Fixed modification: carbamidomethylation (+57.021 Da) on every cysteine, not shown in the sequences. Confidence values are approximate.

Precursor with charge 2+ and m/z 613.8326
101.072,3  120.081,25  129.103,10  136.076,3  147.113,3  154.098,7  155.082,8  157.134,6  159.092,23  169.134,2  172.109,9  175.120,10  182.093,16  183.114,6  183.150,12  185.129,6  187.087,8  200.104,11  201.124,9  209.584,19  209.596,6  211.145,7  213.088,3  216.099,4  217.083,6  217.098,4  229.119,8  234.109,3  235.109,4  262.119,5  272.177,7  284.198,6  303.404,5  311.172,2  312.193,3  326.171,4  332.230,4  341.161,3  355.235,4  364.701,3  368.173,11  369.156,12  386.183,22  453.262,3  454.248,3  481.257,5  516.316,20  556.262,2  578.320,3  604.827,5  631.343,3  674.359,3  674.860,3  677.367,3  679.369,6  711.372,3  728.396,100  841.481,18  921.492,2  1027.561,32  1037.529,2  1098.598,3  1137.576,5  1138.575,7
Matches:
1. QAWIPDLVER [99%]
Formula: C56H87N15O16; Mass error: +4.2 ppm; Explained intensity: 62%; Backbone bonds with an ion: 7 of 9; Peptide ends: one end was not made by the enzyme
What each peak is: 728.396 [y6]; 1027.561 [y8]; 159.092 [imm W]; 386.183 [b3]; 516.316 [y4]; 841.481 [y7]; 182.093 [b2-H2O]; 183.150 [internal IP-CO]; 369.156 [b3-NH3]; 200.104 [b2]; 368.173 [b3-H2O]; 175.120 [y1]; 172.109 [a2]; 201.124 [internal DL-CO]; 229.119 [internal DL]; 211.145 [internal IP]; 604.827 [precursor-H2O++]; 481.257 [b4-H2O]; 326.171 [internal IPD]; 364.701 [y6++]; 711.372 [y6-NH3]; 631.343 [y5]; 1098.598 [y9]; 101.072 [a1]; 213.088 [internal PD]

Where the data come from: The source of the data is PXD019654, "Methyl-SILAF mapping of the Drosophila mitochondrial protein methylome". Organism: Drosophila melanogaster. Proteins were cut into peptides with trypsin. Which fragmentation method? HCD.